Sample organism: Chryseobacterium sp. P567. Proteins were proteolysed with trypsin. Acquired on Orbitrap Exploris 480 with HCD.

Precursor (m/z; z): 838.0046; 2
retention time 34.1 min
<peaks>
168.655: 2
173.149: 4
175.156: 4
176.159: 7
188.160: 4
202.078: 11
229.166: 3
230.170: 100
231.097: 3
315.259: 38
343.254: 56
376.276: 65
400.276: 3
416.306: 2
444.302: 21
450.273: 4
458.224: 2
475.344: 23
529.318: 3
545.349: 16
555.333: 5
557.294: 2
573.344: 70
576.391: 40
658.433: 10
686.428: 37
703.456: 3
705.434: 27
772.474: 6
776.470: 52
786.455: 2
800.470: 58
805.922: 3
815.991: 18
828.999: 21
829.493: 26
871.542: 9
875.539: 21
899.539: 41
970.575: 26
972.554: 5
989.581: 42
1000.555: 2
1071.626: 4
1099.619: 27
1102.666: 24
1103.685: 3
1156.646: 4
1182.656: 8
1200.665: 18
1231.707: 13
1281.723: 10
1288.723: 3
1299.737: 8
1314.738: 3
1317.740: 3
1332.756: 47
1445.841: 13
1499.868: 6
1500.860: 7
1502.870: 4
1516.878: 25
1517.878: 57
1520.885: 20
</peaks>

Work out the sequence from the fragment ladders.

Taking the precursor at m/z 838.0046 with its charge of 2+, we get a neutral mass of 1673.995 Da.

y series, C-terminal residue first, counted from water plus a proton (19.018):
y1 376.276: +357.258 = K(+229.16)
y2 475.344: +99.068 = V
y3 576.391: +101.047 = T
y4 705.434: +129.043 = E
y5 776.470: +71.036 = A
y6 875.539: +99.069 = V
y7 989.581: +114.042 = N
y8 1102.666: +113.085 = L/I
y9 1231.707: +129.041 = E
y10 1332.756: +101.049 = T
Gap from the last y ion to MH+: 342.25 = L/I with the terminal +229.16

b series, N-terminal residue first, counted from a proton (1.007):
b1 343.254: +342.247 = L/I with the terminal +229.16
b2 444.302: +101.048 = T
b3 573.344: +129.042 = E
b4 686.428: +113.084 = L/I
b5 800.470: +114.042 = N
b6 899.539: +99.069 = V
b7 970.575: +71.036 = A
b8 1099.619: +129.044 = E
b9 1200.665: +101.046 = T
b10 1299.737: +99.072 = V
Last b ion to MH+ minus water: 357.25 = K(+229.16)

The matched sequence, (+229.16)-ITEINVAETVK(+229.16), has a theoretical mass of 1673.997 Da. Caveat: nothing in these steps tells L from I.

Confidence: 99%
Assigned peaks: 230.170 cleaved tag, 231.097 TE internal, 315.259 a1+, 343.254 b1+, 376.276 y1+, 416.306 a2+, 444.302 b2+, 458.224 TEIN internal, 475.344 y2+, 545.349 a3+, 555.333 b3-H2O+, 573.344 b3+, 576.391 y3+, 658.433 a4+, 686.428 b4+, 705.434 y4+, 772.474 a5+, 776.470 y5+, 800.470 b5+, 828.999 prec-H2O++, 829.493 prec-NH3++, 871.542 a6+, 875.539 y6+, 899.539 b6+, 970.575 b7+, 972.554 y7-NH3+, 989.581 y7+, 1071.626 a8+, 1099.619 b8+, 1102.666 y8+, 1182.656 b9-H2O+, 1200.665 b9+, 1231.707 y9+, 1281.723 b10-H2O+, 1299.737 b10+, 1314.738 y10-H2O+, 1332.756 y10+